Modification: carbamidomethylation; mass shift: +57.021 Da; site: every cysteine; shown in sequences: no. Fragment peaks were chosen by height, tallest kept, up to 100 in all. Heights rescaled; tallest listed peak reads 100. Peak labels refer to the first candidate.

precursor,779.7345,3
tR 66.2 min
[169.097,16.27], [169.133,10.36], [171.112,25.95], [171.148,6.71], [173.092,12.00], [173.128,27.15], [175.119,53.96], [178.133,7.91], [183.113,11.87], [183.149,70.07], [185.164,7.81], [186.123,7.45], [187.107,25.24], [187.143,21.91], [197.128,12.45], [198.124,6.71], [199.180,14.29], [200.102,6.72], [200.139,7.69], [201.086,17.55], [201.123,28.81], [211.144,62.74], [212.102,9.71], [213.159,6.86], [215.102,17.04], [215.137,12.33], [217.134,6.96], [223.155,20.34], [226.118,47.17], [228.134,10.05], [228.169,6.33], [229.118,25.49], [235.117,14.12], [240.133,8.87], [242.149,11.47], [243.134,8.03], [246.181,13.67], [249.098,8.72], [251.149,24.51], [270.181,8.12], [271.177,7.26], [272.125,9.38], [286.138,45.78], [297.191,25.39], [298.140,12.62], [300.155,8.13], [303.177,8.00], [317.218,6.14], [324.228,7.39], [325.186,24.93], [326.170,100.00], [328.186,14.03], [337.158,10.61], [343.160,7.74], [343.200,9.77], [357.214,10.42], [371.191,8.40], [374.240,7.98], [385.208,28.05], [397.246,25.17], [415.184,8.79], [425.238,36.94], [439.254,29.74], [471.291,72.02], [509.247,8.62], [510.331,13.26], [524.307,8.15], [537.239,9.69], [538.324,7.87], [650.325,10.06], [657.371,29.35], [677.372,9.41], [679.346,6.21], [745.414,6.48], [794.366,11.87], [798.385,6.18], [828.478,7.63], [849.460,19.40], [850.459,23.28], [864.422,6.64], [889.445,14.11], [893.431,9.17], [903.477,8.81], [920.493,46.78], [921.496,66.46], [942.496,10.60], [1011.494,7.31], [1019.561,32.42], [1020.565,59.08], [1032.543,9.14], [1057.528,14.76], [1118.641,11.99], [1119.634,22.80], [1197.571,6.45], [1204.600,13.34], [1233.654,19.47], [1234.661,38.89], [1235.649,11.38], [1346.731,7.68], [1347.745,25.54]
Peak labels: y2-H2O (228.17) | y2 (246.18) | b3 (270.18) | y3 (317.22) | y4-NH3 (357.21) | y4 (374.24) | b4 (385.21) | y5 (471.29) | y6 (657.37) | y9 (942.50) | y10 (1057.53) | y11 (1204.60)
ID: VGLDVAEAQHLFDGLDWPGAVK
Conf.: 90%
Modifications: none | Theoretical neutral mass: 2336.1801 Da | Mass error: +0.7 ppm | Share of listed intensity explained: 12% | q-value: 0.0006 | Observed mass: 2336.182 Da

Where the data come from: Cleavage enzyme: trypsin. Which fragmentation method? HCD.